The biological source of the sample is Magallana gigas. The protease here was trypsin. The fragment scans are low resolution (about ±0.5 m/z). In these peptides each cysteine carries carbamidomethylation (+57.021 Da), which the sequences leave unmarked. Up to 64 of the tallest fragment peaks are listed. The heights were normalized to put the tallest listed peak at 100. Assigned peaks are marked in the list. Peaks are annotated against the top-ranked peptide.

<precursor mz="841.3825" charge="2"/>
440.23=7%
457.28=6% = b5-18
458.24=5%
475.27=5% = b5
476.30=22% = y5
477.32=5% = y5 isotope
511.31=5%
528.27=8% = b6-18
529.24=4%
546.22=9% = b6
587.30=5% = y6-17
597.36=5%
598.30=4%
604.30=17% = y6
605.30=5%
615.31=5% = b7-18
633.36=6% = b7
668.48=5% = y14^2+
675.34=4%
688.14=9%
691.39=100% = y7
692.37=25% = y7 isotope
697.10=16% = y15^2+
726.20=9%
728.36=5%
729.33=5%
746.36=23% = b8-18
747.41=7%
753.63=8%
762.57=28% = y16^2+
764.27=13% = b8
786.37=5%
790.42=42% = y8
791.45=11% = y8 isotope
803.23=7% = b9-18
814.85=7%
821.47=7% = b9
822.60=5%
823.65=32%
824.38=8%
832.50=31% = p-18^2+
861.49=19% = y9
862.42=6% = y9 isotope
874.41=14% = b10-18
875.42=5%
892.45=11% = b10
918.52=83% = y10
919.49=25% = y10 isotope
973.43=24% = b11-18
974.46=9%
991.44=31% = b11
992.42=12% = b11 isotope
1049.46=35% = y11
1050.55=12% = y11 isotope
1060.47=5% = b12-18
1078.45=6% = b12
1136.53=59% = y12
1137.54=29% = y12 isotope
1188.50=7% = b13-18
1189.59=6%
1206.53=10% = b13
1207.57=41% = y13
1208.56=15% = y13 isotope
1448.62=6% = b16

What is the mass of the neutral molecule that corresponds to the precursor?
Taking the proton mass 1.00728 off the m/z and then multiplying by 2 gives 1680.750 Da.

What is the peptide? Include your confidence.
ASMGQASMGAVSQGGQSK (confidence 0.99)

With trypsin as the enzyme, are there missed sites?
None present.

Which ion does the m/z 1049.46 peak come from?
The ion y11 gives the peak at m/z 1049.46; it corresponds to the last 11 residues (MGAVSQGGQSK), charge 1+.

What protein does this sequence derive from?
Uncharacterized protein (CGI_10020584, K1RGZ0), residues 271 to 288; it is shared, with other genes numbering 3.